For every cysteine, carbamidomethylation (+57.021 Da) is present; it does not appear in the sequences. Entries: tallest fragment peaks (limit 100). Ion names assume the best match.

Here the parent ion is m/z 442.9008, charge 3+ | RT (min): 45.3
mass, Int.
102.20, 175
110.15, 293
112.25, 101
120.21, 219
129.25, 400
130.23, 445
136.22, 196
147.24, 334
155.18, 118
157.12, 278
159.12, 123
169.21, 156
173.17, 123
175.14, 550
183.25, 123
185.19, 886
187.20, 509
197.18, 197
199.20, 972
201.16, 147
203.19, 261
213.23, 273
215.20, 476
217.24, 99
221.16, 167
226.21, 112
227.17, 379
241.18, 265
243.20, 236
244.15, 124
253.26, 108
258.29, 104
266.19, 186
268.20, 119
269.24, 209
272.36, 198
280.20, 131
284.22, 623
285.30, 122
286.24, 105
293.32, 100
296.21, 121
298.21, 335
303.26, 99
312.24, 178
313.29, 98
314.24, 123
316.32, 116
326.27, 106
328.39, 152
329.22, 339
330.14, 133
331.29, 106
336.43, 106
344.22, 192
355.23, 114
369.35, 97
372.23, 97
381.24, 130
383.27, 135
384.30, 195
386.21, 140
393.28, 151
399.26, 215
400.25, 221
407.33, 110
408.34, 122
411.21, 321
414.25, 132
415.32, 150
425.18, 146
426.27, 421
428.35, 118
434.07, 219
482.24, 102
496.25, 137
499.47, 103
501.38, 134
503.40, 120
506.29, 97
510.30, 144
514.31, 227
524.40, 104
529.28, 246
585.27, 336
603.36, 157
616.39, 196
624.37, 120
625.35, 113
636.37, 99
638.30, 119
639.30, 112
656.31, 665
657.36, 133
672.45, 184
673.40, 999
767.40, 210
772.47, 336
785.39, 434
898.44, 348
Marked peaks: 147.24 is y1; 284.22 is y2; 399.26 is y3; 514.31 is y4; 585.27 is y5; 656.31 is y6; 785.39 is y7; 393.28 is y7++; 898.44 is y8; 227.17 is b2; 336.43 is b6++; 407.33 is b8++; 266.19 is y2-H2O; 381.24 is y3-H2O; 496.25 is y4-H2O; 524.40 is b5-H2O; 199.20 is a2; 110.15 is imm(H); 657.36 is y6 M+1
Proposed sequence: LLTTLEAADDHK
Assignment confidence: near certain
Mods: none | Calculated monoisotopic mass: 1325.6827 Da | Explained intensity: 27% | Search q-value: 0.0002 | Precursor neutral mass: 1325.681 Da

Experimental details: The sample: organism: Salmonella enterica serovar Typhimurium; material: cells; medium: M9CA medium with glucose. Digested with trypsin. The instrument used was Orbitrap Fusion Lumos. The fragment scans are low resolution (about ±0.5 m/z).